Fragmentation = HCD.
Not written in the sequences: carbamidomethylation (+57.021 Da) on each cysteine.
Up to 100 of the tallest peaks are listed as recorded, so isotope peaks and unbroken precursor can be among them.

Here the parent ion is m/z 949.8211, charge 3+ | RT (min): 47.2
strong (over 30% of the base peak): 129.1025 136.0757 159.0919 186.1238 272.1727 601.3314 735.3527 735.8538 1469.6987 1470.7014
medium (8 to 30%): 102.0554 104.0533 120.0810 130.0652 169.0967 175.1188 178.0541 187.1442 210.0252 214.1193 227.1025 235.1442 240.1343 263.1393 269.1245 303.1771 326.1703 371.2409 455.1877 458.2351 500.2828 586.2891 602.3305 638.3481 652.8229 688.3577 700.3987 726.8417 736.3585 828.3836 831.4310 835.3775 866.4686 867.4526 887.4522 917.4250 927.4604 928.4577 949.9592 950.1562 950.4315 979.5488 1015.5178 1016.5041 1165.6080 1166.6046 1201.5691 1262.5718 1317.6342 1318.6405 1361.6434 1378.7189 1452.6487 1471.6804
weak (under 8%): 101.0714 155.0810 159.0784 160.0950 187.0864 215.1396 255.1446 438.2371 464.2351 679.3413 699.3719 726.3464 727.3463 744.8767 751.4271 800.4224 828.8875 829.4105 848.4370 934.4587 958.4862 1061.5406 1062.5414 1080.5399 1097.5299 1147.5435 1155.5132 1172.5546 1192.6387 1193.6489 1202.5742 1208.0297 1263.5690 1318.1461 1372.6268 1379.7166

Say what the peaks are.
175.1188 = y1, 272.1727 = y2, 458.2351 = y4, 586.2891 = y5, 699.3719 = y6, 800.4224 = y7, 887.4522 = y8, 958.4862 = y9, 1015.5178 = y10, 1201.5691 = y12, 1372.6268 = y14, 1469.6987 = y15, 735.3527 = y15^2+, 828.3836 = y16^2+, 1317.6342 = y26^2+, 214.1193 = b2, 1192.6387 = b12, 1378.7189 = b13, 255.1446 = y2-NH3, 1452.6487 = y15-NH3, 726.3464 = y15-H2O^2+, 726.8417 = y15-NH3^2+, 1061.5406 = b11-H2O, 186.1238 = a2, 155.0810 = int. PG, 169.0967 = int. PA, 187.1442 = int. TL-CO, 215.1396 = int. TL, 227.1025 = int. EP, 240.1343 = int. PAA, 269.1245 = int. PGN, 455.1877 = int. PGNGE, 101.0714 = immonium Q, 102.0554 = immonium E, 159.0919 = immonium W, 160.0950 = immonium W 13C, 727.3463 = y15-NH3^2+ 13C, 735.8538 = y15^2+ 13C, 736.3585 = y15^2+ 13C2, 828.8875 = y16^2+ 13C, 1062.5414 = b11-H2O 13C, 1193.6489 = b12 13C, 1202.5742 = y12 13C, 1318.1461 = y26^2+ 13C, 1318.6405 = y26^2+ 13C2, 1379.7166 = b13 13C, 1470.7014 = y15 13C

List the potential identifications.
#1 NVPPAATSLIDLWPGNGEGASTLQGEPR (high, 99%)